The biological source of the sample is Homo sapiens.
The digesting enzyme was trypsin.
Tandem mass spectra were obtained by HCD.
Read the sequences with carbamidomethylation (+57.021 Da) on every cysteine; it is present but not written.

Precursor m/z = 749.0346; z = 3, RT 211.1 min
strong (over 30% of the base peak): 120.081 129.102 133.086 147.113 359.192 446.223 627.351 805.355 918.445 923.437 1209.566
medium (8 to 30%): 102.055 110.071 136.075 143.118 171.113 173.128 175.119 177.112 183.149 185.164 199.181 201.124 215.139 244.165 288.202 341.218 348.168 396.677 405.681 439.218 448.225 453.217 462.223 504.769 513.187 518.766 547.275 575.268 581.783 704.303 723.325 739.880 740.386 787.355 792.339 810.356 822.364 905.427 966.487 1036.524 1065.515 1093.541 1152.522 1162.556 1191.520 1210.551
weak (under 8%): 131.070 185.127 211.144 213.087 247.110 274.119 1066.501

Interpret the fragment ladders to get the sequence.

Converting the precursor at m/z 749.0346 (3+) to neutral mass gives 2244.082 Da.

y fragments, read from the C-terminus, starting with one water and one proton (19.018):
y1 147.113: +128.095 = K
y3 359.192: +212.079 = a mass that would fit D + P
y4 446.223: +87.031 = S
y5 575.268: +129.045 = E
y6 704.303: +129.035 = E
y7 805.355: +101.052 = T
y8 918.445: +113.090 = L/I
y9 1065.515: +147.070 = F
y11 1209.566: +144.051 = a mass that would fit G + S
MH+ exceeds the last y ion by 1035.52, corresponding to residues not identified by this step

In the b series, reading runs from the N-terminus and begins at a proton (1.007):
b? 513.187: +512.180 = residues not identified by this step
b? 723.325: +210.138 = a mass that would fit L/I + P
b? 810.356: +87.031 = S
b? 923.437: +113.081 = L/I
b? 1036.524: +113.087 = L/I
b? 1093.541: +57.017 = G

Given the precursor mass, the b ion at 1093.541 and the y ion at 1065.515 break bonds that are 87.04 apart: S

So far the sequence reads (512.180 Da)(210.138 Da)SLLGSFLTEES(212.079 Da)K, with masses in place of the unread parts. Read L as L or I.

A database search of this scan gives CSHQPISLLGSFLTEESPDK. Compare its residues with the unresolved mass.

Gap 512.180 -> C[Carbamidomethyl]SHQ (512.180)
Gap 210.138 -> PI (210.137)
Gap 212.079 -> PD (212.080)
Its calculated mass is 2244.073 Da, and the precursor gives 2244.082.

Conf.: high, 99%
Interpreted peaks: {"imm. E": 102.055, "imm. H": 110.071, "imm. F": 120.081, "y1-H2O": 129.102, "int(LG-CO)": 143.118, "y1": 147.113, "int(LG)": 171.113, "int(IS-CO)": 173.128, "int(PI-CO)": 183.149, "int(IS)": 201.124, "int(PI)": 211.144, "int(PD)": 213.087, "int(LT)": 215.139, "y3": 359.192, "b7-H2O(2+)": 396.677, "b7(2+)": 405.681, "y4": 446.223, "b8-H2O(2+)": 453.217, "b8(2+)": 462.223, "b4": 513.187, "b9(2+)": 518.766, "b10(2+)": 547.275, "y5": 575.268, "b11-H2O(2+)": 581.783, "y6": 704.303, "b6": 723.325, "y7-H2O": 787.355, "b7-H2O": 792.339, "y7": 805.355, "b7": 810.356, "b8-H2O": 905.427, "y8": 918.445, "b8": 923.437, "b9": 1036.524, "y9": 1065.515, "b10": 1093.541, "y10": 1152.522, "b11-H2O": 1162.556, "y11": 1209.566}